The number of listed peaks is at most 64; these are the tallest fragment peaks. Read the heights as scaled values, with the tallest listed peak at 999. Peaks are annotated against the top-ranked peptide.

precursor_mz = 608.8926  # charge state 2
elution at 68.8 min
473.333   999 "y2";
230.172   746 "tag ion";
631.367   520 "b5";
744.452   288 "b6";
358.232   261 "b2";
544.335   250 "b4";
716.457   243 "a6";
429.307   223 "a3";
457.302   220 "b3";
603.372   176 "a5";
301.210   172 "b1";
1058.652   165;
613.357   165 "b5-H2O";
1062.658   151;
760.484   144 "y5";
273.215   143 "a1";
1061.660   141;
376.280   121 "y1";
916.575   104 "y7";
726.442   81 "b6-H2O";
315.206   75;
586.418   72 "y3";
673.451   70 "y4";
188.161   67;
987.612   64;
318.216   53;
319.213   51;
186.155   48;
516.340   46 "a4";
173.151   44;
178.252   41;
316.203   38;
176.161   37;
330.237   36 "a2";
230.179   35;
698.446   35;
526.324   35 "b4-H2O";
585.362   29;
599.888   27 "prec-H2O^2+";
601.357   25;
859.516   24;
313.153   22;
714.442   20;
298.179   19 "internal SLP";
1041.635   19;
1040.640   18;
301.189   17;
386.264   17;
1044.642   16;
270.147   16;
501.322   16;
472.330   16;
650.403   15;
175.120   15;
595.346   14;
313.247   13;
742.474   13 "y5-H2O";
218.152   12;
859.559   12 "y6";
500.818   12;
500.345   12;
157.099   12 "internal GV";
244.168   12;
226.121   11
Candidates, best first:
#1 [TMT6plex]-AGVSSLPK[TMT6plex] (99%)
Modifications: a TMT 6/10/11-plex tag on the N-terminus and a TMT 6/10/11-plex tag on K8
Calculated mass: 1215.7593 Da
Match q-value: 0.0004
Protein's organism: Desulfitobacterium hafniense
Measured neutral mass: 1215.771 Da
Order taken from the database: none

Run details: The sample derives from Desulfitobacterium hafniense DCB-2. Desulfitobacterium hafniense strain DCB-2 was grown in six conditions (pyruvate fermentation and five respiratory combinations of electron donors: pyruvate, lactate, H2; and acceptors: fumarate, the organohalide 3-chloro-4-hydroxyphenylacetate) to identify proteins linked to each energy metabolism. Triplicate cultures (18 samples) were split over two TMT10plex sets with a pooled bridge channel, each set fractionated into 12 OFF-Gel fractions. Sample details: strain: DCB-2; material: cells; extract: OFF-Gel peptide fraction; fraction: 12. Enzymatic digestion was performed using trypsin. Instrument: Orbitrap Fusion Lumos, HCD.